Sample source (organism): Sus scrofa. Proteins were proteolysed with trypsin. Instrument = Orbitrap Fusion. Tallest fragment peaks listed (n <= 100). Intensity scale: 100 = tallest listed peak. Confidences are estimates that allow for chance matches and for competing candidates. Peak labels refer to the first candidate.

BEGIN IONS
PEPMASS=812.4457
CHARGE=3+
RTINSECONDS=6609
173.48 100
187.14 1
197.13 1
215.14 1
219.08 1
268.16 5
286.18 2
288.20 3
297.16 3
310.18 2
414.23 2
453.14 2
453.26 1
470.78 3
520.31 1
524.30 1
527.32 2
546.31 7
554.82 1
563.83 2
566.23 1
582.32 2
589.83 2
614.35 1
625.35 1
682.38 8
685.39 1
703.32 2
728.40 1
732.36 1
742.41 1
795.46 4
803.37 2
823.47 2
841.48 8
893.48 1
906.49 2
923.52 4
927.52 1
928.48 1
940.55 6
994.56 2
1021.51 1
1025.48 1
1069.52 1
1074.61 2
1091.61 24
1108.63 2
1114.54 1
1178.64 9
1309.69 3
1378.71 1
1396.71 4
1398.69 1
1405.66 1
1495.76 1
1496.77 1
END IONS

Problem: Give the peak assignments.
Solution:
187.14: a2
197.13: b2-18
215.14: b2
219.08: SM internal
268.16: b3-18
286.18: b3
297.16: PAQ internal
310.18: y2
414.23: TALQ internal
453.26: y8-18^2
524.30: y4
527.32: b5
546.31: y10^2
589.83: y11^2
614.35: b6
625.35: y5
682.38: y6
685.39: b7
742.41: b8
795.46: y7
823.47: b9-18
841.48: b9
906.49: y8-17
923.52: y8
940.55: b10
994.56: y9
1091.61: y10
1108.63: b12-18
1178.64: y11
1309.69: y12
1378.71: y13-18
1396.71: y13

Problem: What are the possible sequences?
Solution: ITALQSAGVVVSMSPAQLGTTIYK (99%)